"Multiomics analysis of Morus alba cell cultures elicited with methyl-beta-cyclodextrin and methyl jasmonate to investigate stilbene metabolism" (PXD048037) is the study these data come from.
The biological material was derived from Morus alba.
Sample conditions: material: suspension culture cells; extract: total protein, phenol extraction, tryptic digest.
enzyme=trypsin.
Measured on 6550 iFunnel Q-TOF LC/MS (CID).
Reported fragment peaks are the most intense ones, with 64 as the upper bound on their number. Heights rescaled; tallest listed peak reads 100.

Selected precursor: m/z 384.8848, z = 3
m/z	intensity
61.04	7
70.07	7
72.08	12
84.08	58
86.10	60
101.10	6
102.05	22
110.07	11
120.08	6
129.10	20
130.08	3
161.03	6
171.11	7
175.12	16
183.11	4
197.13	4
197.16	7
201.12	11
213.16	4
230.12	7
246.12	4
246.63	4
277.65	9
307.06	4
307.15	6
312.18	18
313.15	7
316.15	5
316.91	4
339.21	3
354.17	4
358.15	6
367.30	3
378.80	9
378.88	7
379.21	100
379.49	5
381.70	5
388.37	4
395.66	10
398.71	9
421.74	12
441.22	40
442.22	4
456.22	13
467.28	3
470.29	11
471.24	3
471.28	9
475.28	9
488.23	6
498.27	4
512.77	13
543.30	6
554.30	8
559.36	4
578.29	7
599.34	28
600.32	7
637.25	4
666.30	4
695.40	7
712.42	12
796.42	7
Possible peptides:
1. KIDLELEHR - 99%
Theoretical neutral mass: 1151.6299 Da; Precursor mass error: +2.3 ppm; Backbone bonds with an ion: 8 of 8; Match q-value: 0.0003; Protein: GDSL esterase/lipase (L484_027679, W9RCN6); Order taken from the database: none
Fragment assignments: 379.21 -> precursor-NH3^3; 86.10 -> immonium L/I; 84.08 -> immonium K-NH3; 441.22 -> y3; 599.34 -> b5; 102.05 -> immonium E; 312.18 -> y2; 175.12 -> y1; 456.22 -> y7^2; 512.77 -> y8^2; 712.42 -> b6; 470.29 -> b4; 110.07 -> immonium H; 398.71 -> y6^2; 277.65 -> y4^2; 554.30 -> y4; 378.88 -> precursor-H2O^3; 796.42 -> y6; 695.40 -> b6-NH3; 666.30 -> y5-NH3; 339.21 -> b3-H2O